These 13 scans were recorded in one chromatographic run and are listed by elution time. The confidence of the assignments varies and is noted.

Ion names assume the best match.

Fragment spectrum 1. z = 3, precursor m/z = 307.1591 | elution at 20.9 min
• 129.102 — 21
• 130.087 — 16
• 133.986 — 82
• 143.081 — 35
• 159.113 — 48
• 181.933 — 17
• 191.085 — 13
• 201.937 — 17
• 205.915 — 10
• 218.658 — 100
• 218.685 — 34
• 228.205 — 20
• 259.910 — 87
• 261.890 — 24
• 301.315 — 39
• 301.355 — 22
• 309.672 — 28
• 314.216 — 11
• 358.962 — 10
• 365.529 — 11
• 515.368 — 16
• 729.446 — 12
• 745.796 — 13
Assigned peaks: nothing assigned
Ranking: not identified

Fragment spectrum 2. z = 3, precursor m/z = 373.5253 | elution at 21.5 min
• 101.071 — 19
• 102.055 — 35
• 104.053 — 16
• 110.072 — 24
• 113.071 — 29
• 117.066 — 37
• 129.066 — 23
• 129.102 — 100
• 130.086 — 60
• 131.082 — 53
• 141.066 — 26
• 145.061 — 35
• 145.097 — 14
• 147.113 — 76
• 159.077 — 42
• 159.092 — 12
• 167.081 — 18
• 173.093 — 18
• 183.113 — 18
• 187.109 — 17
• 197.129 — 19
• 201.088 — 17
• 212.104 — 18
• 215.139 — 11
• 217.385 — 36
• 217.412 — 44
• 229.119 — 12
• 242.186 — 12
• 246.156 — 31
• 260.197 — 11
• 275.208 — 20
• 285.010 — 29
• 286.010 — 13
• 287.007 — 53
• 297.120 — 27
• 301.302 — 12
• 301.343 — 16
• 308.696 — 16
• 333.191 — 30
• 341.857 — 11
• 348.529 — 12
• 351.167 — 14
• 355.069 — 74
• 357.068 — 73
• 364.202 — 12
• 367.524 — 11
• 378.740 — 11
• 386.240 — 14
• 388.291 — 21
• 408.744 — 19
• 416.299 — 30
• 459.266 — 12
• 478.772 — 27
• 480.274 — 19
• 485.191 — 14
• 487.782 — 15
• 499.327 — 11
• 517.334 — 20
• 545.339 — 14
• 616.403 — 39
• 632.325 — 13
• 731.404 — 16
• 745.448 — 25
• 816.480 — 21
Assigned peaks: y1 +K (147.113) | y3 +LR (416.299) | y4 +E (545.339) | y5++ +A (308.696) | y6 +D (731.404) | y1-H2O (129.102) | y1-NH3 (130.086) | a1 (101.071) | precursor-H2O+++ (367.524) | imm. E (102.055) | imm. M (104.053)
Ranking:
1) QQMDAELRK [favoured, 80%]
2) QQMDAERLK [outside chance, 5%]

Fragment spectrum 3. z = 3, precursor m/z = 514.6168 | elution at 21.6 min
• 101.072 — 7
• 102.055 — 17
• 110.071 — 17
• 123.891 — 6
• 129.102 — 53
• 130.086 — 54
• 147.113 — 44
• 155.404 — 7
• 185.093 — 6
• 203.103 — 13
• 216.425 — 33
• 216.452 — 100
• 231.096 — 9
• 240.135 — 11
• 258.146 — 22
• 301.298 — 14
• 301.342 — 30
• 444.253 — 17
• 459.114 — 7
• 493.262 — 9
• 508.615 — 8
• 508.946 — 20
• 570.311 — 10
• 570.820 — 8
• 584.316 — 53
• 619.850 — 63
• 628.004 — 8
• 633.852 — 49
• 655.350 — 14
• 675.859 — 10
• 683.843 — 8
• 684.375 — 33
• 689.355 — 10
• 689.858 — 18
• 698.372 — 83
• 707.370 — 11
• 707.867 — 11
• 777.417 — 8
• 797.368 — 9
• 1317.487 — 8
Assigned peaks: nothing assigned
Ranking: no reliable match

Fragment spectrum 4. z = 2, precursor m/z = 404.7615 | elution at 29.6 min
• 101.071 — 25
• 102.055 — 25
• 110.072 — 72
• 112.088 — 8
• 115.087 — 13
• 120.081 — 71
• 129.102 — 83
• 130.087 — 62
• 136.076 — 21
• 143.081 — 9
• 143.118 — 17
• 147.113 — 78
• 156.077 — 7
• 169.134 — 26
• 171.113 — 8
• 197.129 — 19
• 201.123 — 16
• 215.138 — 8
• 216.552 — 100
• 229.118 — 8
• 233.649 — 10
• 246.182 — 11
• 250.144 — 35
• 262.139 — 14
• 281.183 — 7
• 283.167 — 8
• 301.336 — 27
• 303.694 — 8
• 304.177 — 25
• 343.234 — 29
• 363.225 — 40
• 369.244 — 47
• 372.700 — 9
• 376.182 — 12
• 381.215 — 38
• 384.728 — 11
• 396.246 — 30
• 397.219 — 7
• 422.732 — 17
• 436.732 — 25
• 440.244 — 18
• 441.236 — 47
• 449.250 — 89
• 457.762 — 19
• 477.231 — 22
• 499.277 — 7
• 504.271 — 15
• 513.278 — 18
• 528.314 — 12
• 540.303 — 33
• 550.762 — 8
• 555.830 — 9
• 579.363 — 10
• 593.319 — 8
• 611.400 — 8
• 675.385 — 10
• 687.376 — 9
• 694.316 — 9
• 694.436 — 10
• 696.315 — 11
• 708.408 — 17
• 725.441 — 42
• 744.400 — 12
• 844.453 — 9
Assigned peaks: nothing assigned
Ranking: none found
Some peaks fit a peptide that may have been co-isolated: FRHVFGQPVK (3+, m/z 405.56): y1 (147.113) | y2 (246.182) | b2 (304.177) | y3 (343.234) | b3 (441.236) | y5 (528.314) | b4 (540.303) | y6 (675.385) | b5 (687.376)

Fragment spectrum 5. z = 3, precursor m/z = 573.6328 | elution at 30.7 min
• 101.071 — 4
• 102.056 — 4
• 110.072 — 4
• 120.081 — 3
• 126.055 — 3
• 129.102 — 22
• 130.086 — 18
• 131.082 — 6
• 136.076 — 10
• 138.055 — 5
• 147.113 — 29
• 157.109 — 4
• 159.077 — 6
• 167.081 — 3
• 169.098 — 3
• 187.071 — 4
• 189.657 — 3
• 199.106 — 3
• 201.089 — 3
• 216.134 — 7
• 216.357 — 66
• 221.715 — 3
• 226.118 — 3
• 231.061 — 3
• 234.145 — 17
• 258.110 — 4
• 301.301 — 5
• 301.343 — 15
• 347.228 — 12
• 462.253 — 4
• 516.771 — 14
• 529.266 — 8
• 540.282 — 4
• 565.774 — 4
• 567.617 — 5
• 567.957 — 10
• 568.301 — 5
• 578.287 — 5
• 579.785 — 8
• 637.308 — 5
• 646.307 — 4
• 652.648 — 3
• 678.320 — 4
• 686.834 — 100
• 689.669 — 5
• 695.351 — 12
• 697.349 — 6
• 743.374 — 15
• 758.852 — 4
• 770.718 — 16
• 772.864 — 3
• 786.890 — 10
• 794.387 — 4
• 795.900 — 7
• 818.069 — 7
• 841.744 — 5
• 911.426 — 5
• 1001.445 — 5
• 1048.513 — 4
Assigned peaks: y1 +K (147.113) | y2 +S (234.145) | y3 +L (347.228) | y4 +D (462.253) | b9++ (529.266) | b10++ +T (579.785) | b12++ +VD (686.834) | b13++ +L (743.374) | b14++ +S (786.890) | y1-H2O (129.102) | y1-NH3 (130.086) | y2-H2O (216.134) | b12-NH3++ (678.320) | precursor-NH3+++ (567.957) | internal-QP (226.118) | imm. Q (101.071) | imm. Y (136.076)
Ranking:
1) RYPSQPRGDTVDLSK [probable, 90%]

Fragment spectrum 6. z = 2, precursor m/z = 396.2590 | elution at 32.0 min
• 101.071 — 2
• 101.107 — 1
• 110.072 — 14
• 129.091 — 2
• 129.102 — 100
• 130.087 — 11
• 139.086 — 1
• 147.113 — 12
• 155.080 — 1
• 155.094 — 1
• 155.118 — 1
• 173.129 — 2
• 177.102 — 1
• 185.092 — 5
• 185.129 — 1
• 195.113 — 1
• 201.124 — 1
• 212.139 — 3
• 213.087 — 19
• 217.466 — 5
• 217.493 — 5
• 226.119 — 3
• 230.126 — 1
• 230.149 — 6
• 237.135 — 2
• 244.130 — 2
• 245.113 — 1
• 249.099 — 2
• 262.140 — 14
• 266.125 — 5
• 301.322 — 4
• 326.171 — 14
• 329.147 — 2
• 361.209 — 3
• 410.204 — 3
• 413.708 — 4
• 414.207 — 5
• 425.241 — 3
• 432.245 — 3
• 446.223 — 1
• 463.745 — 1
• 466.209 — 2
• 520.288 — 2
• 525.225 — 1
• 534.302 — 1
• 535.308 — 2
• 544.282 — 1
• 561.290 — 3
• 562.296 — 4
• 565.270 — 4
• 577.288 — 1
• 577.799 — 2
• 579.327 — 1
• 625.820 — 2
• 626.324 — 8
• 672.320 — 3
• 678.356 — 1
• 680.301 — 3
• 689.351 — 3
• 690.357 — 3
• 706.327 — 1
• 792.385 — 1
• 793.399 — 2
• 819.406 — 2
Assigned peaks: nothing assigned
Ranking: no reliable match

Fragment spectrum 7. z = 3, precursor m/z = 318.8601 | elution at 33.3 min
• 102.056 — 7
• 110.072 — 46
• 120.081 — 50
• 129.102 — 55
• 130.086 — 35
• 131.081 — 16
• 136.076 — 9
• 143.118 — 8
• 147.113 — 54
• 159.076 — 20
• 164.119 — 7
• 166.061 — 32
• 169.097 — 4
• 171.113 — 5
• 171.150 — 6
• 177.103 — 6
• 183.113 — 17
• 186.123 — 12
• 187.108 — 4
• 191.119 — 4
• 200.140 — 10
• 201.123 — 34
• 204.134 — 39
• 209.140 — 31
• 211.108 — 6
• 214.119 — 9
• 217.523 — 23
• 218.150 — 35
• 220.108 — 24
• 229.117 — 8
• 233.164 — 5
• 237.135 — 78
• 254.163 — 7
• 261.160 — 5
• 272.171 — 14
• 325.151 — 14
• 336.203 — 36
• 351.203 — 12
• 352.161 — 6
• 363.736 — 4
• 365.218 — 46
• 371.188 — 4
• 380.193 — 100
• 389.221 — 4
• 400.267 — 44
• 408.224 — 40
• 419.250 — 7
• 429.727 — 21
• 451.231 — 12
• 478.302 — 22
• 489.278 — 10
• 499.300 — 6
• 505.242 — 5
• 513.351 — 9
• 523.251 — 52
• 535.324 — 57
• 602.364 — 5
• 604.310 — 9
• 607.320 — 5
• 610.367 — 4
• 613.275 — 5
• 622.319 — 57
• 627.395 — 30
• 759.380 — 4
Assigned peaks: y1 +K (147.113) | y3 +PR (400.267) | y4 +I (513.351) | y5 +N (627.395) | y6++ +V (363.736) | b2 +VE (229.117) | y1-H2O (129.102) | y1-NH3 (130.086) | y5-NH3 (610.367) | y7-H2O++ (419.250) | b2-H2O (211.108) | a2 (201.123) | imm. E (102.056)
Ranking:
1) VEVNIPRK [favoured, 70%]

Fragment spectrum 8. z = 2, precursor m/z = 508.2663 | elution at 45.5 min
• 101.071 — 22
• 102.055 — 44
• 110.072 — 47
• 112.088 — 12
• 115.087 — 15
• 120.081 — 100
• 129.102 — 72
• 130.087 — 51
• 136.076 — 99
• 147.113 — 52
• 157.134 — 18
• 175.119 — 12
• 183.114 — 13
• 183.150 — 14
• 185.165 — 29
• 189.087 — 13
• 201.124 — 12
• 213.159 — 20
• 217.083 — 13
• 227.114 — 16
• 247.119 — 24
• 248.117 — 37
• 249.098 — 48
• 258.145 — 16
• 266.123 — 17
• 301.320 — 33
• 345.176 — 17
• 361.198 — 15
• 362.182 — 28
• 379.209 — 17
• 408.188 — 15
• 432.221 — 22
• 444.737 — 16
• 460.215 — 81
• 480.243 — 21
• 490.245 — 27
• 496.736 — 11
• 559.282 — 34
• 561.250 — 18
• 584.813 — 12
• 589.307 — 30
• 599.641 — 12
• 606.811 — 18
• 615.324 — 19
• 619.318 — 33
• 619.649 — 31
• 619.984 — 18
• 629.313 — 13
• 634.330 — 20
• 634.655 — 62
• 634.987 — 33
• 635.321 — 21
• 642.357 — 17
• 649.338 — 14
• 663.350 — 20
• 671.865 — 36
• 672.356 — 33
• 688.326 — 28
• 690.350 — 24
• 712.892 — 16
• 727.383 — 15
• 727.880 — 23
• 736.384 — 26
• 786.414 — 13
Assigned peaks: nothing assigned
Ranking: unassigned

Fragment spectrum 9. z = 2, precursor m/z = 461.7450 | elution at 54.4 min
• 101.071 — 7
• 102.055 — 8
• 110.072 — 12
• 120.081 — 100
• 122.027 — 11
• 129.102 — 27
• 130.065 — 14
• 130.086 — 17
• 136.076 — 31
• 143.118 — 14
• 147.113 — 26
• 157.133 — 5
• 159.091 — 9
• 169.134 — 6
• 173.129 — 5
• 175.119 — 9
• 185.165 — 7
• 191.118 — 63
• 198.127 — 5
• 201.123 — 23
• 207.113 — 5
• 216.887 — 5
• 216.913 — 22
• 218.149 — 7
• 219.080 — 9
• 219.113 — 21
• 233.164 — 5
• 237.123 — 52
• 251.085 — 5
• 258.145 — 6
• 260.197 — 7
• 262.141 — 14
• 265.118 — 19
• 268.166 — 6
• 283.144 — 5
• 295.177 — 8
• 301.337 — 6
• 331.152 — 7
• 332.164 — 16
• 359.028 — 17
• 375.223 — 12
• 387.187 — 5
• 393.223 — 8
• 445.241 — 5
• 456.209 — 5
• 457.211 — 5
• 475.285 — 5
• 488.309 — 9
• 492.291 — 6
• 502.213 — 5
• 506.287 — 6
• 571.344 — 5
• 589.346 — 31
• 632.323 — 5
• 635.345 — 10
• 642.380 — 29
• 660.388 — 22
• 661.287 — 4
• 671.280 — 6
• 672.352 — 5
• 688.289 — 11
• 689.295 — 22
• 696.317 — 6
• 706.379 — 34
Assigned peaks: nothing assigned
Ranking: no reliable match

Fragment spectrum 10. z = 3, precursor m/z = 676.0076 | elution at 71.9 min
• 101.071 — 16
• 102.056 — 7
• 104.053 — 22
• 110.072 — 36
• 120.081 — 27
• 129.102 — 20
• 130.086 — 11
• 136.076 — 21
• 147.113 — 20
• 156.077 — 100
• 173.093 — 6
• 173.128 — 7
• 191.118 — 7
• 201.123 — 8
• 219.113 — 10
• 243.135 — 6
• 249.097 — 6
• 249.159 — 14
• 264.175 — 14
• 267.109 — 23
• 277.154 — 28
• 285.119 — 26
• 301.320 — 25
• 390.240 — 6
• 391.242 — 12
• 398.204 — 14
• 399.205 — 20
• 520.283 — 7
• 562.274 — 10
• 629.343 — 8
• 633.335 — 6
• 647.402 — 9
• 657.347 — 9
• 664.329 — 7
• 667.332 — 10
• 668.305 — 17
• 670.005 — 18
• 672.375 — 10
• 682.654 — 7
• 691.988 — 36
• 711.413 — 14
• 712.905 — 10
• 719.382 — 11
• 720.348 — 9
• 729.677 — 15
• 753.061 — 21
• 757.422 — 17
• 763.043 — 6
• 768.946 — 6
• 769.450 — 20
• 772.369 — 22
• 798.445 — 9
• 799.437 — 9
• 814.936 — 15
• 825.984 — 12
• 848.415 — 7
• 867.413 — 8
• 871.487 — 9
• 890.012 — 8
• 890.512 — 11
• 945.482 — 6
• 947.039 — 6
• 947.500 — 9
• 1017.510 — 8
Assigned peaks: nothing assigned
Ranking: no peptide assigned

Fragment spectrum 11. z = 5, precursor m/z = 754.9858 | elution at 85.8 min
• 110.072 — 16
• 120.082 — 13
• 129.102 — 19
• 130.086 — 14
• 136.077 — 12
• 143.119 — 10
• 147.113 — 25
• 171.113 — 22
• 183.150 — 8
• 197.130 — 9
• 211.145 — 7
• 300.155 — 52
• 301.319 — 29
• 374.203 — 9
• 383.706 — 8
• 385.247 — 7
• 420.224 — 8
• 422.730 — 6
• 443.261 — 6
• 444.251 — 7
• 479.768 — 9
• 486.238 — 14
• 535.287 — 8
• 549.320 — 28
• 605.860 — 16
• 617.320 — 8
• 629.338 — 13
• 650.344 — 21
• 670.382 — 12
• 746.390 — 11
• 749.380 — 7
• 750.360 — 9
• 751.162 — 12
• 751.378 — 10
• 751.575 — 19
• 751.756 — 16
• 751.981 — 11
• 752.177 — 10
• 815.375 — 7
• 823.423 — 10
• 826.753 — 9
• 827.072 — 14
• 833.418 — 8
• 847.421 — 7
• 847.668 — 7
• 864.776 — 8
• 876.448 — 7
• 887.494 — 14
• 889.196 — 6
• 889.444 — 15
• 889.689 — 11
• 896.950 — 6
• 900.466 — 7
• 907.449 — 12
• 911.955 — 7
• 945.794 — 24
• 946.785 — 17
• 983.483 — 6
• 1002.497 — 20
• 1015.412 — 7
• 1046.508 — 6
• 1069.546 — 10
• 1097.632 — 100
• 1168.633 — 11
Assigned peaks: y1 +K (147.113) | y5 (443.261) | y6 +W (629.338) | y7++ +H (383.706) | y8 +G (823.423) | y16++ (896.950) | b7++ (486.238) | b11++ (750.360) | b19+++ (826.753) | b21+++ +LE (907.449) | b22+++ +D (945.794) | b23+++ +L (983.483) | b24+++ +G (1002.497) | y1-H2O (129.102) | y1-NH3 (130.086) | y7-NH3 (749.380) | precursor-H2O^5 (751.378) | precursor-NH3^5 (751.575) | imm. H (110.072) | imm. Y (136.077)
Ranking:
1) [+42.0106]-MELQRRDYHVERPLLNQEQLEDLGHWGPAAK [probable, 90%]

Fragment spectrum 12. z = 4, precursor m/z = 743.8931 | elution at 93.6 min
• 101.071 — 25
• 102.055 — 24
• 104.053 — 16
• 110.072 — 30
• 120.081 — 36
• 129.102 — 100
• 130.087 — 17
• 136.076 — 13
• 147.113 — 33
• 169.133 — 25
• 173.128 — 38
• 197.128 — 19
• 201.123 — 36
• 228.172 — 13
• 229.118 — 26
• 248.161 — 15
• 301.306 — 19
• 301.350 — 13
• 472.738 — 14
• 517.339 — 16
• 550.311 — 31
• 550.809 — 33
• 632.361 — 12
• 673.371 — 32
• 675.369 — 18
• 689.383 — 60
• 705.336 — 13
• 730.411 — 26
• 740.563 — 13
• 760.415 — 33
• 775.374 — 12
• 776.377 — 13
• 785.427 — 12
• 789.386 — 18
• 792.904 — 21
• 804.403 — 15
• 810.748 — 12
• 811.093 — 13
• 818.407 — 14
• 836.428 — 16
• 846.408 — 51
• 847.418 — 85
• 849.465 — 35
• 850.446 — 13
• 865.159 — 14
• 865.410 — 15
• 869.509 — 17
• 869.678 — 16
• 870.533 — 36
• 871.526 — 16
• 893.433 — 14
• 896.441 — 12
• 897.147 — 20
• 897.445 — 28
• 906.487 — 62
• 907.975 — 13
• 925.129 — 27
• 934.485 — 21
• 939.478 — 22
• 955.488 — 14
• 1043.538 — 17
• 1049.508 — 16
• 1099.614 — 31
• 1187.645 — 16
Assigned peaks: y1 +K (147.113) | y2 +T (248.161) | y5 +GVL (517.339) | b2 +VK (228.172) | b14++ (849.465) | b15++ +N (906.487) | y1-H2O (129.102) | y1-NH3 (130.087) | imm. Q (101.071) | imm. E (102.055) | imm. F (120.081)
Ranking:
1) VKPQFQEILRLSEENIDSSAGNGVLTK [uncertain, 60%]

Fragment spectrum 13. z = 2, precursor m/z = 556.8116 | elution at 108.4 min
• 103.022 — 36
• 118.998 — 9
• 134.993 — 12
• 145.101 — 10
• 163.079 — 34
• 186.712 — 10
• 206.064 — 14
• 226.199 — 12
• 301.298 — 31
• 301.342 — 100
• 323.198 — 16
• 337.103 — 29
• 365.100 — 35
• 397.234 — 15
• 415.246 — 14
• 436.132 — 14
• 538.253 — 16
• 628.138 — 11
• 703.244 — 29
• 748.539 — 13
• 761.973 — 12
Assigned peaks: nothing assigned
Ranking: no reliable match

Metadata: Taxon: Mus musculus. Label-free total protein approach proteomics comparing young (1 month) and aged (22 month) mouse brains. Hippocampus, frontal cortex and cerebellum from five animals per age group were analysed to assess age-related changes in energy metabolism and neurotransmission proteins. Sample details: strain: C57BL/10J; extract: SDS lysate, MED FASP LysC and trypsin digest. Peptides were generated by digestion with trypsin. Spectra were recorded on Q Exactive HF using HCD fragmentation.